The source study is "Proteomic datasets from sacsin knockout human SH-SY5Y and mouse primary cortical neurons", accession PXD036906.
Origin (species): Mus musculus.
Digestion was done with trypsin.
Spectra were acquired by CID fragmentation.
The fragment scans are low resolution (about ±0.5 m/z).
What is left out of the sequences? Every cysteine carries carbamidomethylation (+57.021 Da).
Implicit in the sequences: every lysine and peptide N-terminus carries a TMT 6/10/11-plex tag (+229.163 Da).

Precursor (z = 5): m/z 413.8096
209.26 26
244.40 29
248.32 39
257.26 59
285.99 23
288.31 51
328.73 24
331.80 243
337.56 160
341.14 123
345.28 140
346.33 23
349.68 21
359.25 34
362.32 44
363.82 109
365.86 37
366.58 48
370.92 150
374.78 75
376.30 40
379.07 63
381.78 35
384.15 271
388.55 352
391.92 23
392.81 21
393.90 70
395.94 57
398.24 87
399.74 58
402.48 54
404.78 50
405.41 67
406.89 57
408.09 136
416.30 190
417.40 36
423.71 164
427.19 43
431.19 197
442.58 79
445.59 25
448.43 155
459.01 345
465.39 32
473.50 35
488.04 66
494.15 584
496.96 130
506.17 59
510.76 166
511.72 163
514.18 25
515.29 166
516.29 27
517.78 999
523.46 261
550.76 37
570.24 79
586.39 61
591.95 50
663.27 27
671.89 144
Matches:
1. DAVAHCHEADRNTALR, probability 99%
Modifications: only the fixed ones | Matched intensity: 51% | Cleavages seen: 9 of 15 | Protein: E3 SUMO-protein ligase RanBP2 (Ranbp2, Q9ERU9) | Protein positions: 183-198 | Precursor neutral mass: 2064.012 Da
Assignments:
288.31  y2+
345.28  b1+
359.25  y3+
384.15  b8+++
398.24  b2-H2O+
416.30  b2+
417.40  b2+ M+1
448.43  y11+++
459.01  y8++
494.15  y12+++
510.76  b7++
515.29  b3+
516.29  b3+ M+1
517.78  y13+++
523.46  y9++
586.39  b4+
671.89  y11++